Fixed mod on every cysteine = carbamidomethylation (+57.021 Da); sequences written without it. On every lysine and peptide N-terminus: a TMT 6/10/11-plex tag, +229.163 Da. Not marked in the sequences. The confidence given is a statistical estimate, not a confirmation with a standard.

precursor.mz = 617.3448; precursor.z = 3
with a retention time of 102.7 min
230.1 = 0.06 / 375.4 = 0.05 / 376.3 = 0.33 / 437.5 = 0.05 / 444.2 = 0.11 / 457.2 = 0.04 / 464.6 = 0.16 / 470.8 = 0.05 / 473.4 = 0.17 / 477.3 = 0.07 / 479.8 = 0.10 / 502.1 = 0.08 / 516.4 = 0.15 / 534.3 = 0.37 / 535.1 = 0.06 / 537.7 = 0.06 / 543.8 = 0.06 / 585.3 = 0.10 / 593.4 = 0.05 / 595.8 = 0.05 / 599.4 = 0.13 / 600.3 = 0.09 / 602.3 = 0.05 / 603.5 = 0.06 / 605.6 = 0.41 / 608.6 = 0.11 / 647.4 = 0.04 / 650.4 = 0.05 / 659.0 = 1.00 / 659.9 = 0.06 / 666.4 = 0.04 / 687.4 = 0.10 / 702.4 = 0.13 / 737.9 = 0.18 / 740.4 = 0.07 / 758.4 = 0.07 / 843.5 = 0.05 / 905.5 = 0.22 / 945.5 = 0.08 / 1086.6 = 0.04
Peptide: APSWSFPSNLGTK
Est. probability: 99%
Other possibilities: none close
Elemental formula: C80[13C]8H134N18[15N]2O23; Theoretical neutral mass: 1849.0140 Da; Cleavages seen: 7 of 12; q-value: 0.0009; From protein: Diphthine methyltransferase (DPH7, Q9BTV6); Position in protein: 351-363; Measured neutral mass: 1849.013 Da
Fragment annotation:
659.0	b10++
534.3	y3
376.3	y1
905.5	b6
737.9	b12++
473.4	y7++
516.4	y3-H2O
444.2	b6-H2O++
687.4	b11++
502.1	b7++
945.5	y7
758.4	b5
740.4	b5-H2O
477.3	y2
535.1	y3 M+1
593.4	b9-H2O++
602.3	b9++
647.4	y4
457.2	a3

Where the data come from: Organism of origin: Homo sapiens. Enzyme: trypsin. Instrument: Orbitrap Fusion Lumos, CID. Fragments were measured at unit resolution, so match them within 0.5 m/z.